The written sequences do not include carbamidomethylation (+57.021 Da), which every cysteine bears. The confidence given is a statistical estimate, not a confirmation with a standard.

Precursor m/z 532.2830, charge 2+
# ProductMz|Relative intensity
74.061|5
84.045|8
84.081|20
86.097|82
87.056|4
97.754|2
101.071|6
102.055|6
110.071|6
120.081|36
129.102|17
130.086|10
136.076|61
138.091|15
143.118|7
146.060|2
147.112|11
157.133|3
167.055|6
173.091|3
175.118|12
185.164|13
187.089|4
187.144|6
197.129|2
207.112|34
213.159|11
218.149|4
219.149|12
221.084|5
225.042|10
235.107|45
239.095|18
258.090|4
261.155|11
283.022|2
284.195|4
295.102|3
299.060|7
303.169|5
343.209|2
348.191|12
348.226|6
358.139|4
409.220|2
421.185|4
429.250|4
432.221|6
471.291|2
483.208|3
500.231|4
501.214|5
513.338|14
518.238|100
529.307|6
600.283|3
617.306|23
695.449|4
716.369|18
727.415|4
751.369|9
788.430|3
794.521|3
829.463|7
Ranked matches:
1) YAIVVPCNK | 0.99
Modifications: only the fixed ones
Elemental formula: C48H78N12O13S
Calculated monoisotopic mass: 1062.5532 Da
Explained intensity: 66%
Backbone bonds with an ion: 7 of 8
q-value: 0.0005
Fragment matches:
84.08,K-NH3 immonium
86.10,L/I immonium
87.06,N immonium
129.10,y1-H2O
130.09,y1-NH3
136.08,Y immonium
147.11,y1
185.16,int(IV-CO)
197.13,int(VP)
207.11,a2
213.16,int(IV)
235.11,b2
258.09,int(PC)
261.16,y2
284.20,int(AIV)
348.19,b3
421.19,y3
429.25,b4-H2O
500.23,y4-H2O
501.21,y4-NH3
518.24,y4
600.28,y5-NH3
617.31,y5
716.37,y6
829.46,y7

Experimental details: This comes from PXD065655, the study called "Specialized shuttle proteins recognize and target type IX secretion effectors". organism=Flavobacterium johnsoniae. Recorded for this sample: strain: CJ1827 (streptomycin-resistant derivative of ATCC 17061); material: cell lysate; medium: Casitone Yeast Extract (CYE); extract: anti-GFP co-immunoprecipitation after DSSO cross-linking. Protease for the digest: trypsin. The peptides were measured on Q Exactive Plus. Multiply charged fragments may be listed at their singly charged m/z, since the data were charge-deconvoluted.